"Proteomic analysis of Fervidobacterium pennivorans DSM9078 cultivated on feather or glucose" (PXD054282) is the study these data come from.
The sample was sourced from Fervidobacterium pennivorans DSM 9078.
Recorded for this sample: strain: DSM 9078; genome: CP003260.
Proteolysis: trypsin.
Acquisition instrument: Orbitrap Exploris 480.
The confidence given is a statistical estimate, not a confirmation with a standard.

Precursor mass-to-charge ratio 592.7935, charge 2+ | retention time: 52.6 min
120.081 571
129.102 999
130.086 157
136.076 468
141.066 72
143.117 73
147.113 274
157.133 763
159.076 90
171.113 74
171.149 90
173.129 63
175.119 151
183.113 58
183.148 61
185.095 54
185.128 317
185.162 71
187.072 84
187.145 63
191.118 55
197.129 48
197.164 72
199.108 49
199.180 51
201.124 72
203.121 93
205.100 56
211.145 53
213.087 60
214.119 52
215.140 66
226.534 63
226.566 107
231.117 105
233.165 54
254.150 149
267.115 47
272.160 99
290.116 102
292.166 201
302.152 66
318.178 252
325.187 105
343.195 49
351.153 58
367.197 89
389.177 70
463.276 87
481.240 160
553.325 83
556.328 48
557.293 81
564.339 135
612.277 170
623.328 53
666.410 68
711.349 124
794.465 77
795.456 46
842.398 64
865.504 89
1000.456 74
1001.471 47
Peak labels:
| m/z | ion |
|---|---|
| 318.178 | y3 |
| 481.240 | y4 |
| 612.277 | y5 |
| 711.349 | y6 |
| 842.398 | y7 |
| 1000.456 | y9 |
| 185.128 | b2 |
| 272.160 | b3 |
| 343.195 | b4 |
| 254.150 | b3-H2O |
| 325.187 | b4-H2O |
| 157.133 | a2 |
| 290.116 | internal SAM |
| 302.152 | internal AMV |
| 136.076 | imm(Y) |
Leading candidate: AISAMVMYKGN
Certainty: very strong
Competing matches: none in contention
Modifications: none; Precursor mass error: -0.4 ppm; Cleavages seen: 7 of 10; Source protein: pullulanase (Ferpe_1793, H9UEA3); Precursor neutral mass: 1183.572 Da; Order not shown by the fragments: A1-I2, K9-N11